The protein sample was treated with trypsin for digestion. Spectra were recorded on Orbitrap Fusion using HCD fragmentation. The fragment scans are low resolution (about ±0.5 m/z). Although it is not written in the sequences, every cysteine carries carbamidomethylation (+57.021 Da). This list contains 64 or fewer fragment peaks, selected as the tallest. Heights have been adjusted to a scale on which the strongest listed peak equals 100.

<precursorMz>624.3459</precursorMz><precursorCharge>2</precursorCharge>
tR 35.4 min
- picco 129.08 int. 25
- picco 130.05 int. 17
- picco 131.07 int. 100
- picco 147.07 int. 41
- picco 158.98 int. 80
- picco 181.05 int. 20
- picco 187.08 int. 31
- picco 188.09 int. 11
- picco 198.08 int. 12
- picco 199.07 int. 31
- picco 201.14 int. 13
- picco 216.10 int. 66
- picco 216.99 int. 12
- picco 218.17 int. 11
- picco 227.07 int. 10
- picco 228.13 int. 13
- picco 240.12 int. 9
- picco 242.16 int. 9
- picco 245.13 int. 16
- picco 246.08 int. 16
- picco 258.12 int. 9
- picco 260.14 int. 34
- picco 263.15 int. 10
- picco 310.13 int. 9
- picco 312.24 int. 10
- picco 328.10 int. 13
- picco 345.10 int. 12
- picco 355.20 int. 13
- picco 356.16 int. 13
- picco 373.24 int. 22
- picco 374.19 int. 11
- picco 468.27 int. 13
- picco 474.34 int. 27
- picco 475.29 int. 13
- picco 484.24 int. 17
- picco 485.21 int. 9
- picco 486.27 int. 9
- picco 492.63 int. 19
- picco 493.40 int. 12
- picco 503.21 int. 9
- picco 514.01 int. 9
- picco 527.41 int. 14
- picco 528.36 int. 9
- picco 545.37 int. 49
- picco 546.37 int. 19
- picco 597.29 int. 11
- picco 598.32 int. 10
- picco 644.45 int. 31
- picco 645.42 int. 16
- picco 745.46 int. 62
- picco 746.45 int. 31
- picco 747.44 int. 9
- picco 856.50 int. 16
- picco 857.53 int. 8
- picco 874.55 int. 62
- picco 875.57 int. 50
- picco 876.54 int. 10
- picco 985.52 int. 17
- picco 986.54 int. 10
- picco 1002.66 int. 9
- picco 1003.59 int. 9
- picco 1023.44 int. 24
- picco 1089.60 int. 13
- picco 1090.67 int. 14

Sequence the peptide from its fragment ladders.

Precursor (2+) at m/z 624.3459: neutral mass 1246.677 Da.

The y-ion series, read from the C-terminus, with a start of 19.018 (water plus a proton):
y1 147.07: +128.05 = K/Q
y2 260.14: +113.07 = L/I
y3 373.24: +113.10 = L/I
y4 474.34: +101.10 = T
y5 545.37: +71.03 = A
y6 644.45: +99.08 = V
y7 745.46: +101.01 = T
y8 874.55: +129.09 = E
y9 1002.66: +128.11 = K/Q
y10 1089.60: +86.94 = S
Remaining mass between the last y ion and MH+: 158.08 = a gap (could be A + S, or G + T, in either order)

From the N-terminus, the b series, with one proton (1.007) as its origin:
b2 158.98: +157.97 = a gap (could be A + S, or G + T, in either order)
b3 246.08: +87.10 = S
b4 374.19: +128.11 = K/Q
b5 503.21: +129.02 = E

Result: [157.97 Da]S(K/Q)ETVATLL(K/Q), incomplete where a mass is shown. L stands for leucine or isoleucine, which have the same mass.

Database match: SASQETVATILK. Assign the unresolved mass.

Gap 157.97 -> SA (158.069)
Peptide mass: 1246.677 Da (calculated).

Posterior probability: 0.99
Interpreted peaks: 147.07 is y1 +K, 260.14 is y2 +L, 373.24 is y3 +I, 474.34 is y4 +T, 545.37 is y5 +A, 644.45 is y6 +V, 745.46 is y7 +T, 874.55 is y8 +E, 1002.66 is y9 +Q, 1089.60 is y10 +S, 158.98 is b2 +SA, 246.08 is b3 +S, 374.19 is b4 +Q, 503.21 is b5 +E, 129.08 is y1-H2O, 242.16 is y2-H2O, 355.20 is y3-H2O, 856.50 is y8-H2O, 985.52 is y9-NH3, 228.13 is b3-H2O, 131.07 is a2, 546.37 is y5 isotope, 645.42 is y6 isotope, 746.45 is y7 isotope, 986.54 is y9-NH3 isotope